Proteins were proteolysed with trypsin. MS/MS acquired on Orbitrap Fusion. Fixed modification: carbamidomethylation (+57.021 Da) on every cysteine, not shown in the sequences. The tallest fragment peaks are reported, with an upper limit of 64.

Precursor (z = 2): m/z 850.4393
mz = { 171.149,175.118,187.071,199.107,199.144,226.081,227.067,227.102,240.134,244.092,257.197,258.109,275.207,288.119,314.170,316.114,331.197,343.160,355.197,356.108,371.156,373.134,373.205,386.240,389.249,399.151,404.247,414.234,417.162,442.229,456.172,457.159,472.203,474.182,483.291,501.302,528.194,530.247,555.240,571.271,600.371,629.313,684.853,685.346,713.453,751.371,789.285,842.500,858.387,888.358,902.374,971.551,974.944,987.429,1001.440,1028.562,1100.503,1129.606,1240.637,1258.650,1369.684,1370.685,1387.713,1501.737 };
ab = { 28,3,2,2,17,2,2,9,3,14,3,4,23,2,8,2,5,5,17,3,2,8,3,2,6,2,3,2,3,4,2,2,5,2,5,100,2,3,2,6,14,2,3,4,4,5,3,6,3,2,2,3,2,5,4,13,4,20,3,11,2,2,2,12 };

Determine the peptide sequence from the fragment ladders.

A neutral mass of 1698.864 Da follows from the precursor at m/z 850.4393 with charge 2+.

The y-ion series, read from the C-terminus, with a start of 19.018 (water plus a proton):
y2 275.207: +256.189 = a mass that would fit K + K
y3 404.247: +129.040 = E
y4 501.302: +97.055 = P
y5 600.371: +99.069 = V
y6 713.453: +113.082 = L/I
y7 842.500: +129.047 = E
y 1028.562: +186.062 = maybe W, or A + D, or E + G; order not shown
y 1129.606: +101.044 = T
y 1258.650: +129.044 = E
y 1501.737: +243.087 = maybe D + Q, or E + N, or G + W; order not shown
The last y ion falls 198.13 short of MH+, which corresponds to a mass that would fit V + V

b ladder, read from the N-terminal end, beginning with a proton (1.007):
b2 199.144: +198.137 = a mass that would fit V + V
b3 314.170: +115.026 = D
b4 442.229: +128.059 = Q
b5 571.271: +129.042 = E
b 858.387: +287.116 = maybe T + W; order not shown
b 987.429: +129.042 = E
b 1100.503: +113.074 = L/I

So far the sequence reads {198.137}DQET{186.062}ELVPE{256.189}, with masses in place of the unread parts. I and L are not distinguished.

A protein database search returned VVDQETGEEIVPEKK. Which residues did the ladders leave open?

- VV: calculated 198.137, observed 198.137
- GE: calculated 186.064, observed 186.062
- KK: calculated 256.190, observed 256.189
Calculated mass 1698.868 Da; observed 1698.864 Da.

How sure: 99%
Fragment annotation: 171.149: a2 | 187.071: int GE | 199.107: int PE-CO | 199.144: b2 | 227.102: int PE | 244.092: int DQ | 257.197: y2-H2O | 258.109: int QE | 275.207: y2 | 288.119: int ETG | 314.170: b3 | 316.114: int GEE | 343.160: int VDQ | 355.197: int PEK | 373.134: int DQE | 386.240: y3-H2O | 404.247: y3 | 414.234: a4 | 417.162: int ETGE | 442.229: b4 | 472.203: int VDQE | 474.182: int DQET | 483.291: y4-H2O | 501.302: y4 | 571.271: b5 | 600.371: y5 | 684.853: y12-H2O^2 | 685.346: y12-NH3^2 | 713.453: y6 | 751.371: y13^2 | 842.500: y7 | 858.387: b8 | 987.429: b9 | 1028.562: y9 | 1100.503: b10 | 1129.606: y10 | 1240.637: y11-H2O | 1258.650: y11 | 1369.684: y12-NH3 | 1370.685: y12-NH3+i | 1501.737: y13